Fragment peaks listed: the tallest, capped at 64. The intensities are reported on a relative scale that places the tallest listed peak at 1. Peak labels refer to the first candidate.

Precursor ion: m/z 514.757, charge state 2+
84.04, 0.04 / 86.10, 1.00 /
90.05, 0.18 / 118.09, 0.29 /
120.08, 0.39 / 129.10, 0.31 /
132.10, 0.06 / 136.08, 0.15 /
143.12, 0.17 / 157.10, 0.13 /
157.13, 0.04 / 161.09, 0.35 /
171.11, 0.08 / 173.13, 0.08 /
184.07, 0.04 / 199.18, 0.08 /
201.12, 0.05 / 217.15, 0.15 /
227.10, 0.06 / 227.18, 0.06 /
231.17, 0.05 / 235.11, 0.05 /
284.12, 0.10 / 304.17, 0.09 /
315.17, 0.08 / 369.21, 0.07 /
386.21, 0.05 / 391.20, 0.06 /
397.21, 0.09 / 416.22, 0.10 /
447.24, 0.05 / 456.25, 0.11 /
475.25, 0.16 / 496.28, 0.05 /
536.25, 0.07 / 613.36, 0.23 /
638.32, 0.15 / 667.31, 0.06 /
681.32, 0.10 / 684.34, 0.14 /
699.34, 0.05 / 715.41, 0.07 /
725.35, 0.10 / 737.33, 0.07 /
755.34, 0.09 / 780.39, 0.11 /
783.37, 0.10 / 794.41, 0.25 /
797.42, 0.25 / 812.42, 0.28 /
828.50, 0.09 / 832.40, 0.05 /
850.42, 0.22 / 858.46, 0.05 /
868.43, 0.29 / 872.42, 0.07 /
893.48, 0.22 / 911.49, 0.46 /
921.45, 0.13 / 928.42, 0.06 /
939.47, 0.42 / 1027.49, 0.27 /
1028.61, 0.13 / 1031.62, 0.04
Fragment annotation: 86.10 -> L/I immonium, 90.05 -> y_1, 120.08 -> F immonium, 129.10 -> a_2, 136.08 -> Y immonium, 143.12 -> GL-CO internal, 157.10 -> b_2, 161.09 -> y_2, 171.11 -> GL internal, 235.11 -> FS internal, 304.17 -> b_3, 315.17 -> GSGL internal, 391.20 -> b_4, 475.25 -> y_6, 536.25 -> b_5-H2O, 638.32 -> y_7, 725.35 -> y_8, 737.33 -> b_8-H2O, 755.34 -> b_8, 850.42 -> b_9-H2O, 868.43 -> b_9, 872.42 -> y_9, 921.45 -> b_10-H2O, 939.47 -> b_10
Peptide: GVFSYGSGLAA
Confidence: 99%
Modified residues: none | Calculated mass: 1027.4975 Da | Explained intensity: 51% | Protein's organism: Homo sapiens | Neutral mass: 1027.499 Da

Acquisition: This one is from Homo sapiens. Conditions of this sample: run type: fraction series; strain: SK-N-MC expressing HLA-A*02:01; material: cells; health: Ewing sarcoma; treatment: untreated; extract: HLA class I peptides (bb7.2 immunoprecipitation); fraction: 2. Undigested sample; no protease applied. Spectra were acquired on Orbitrap Fusion.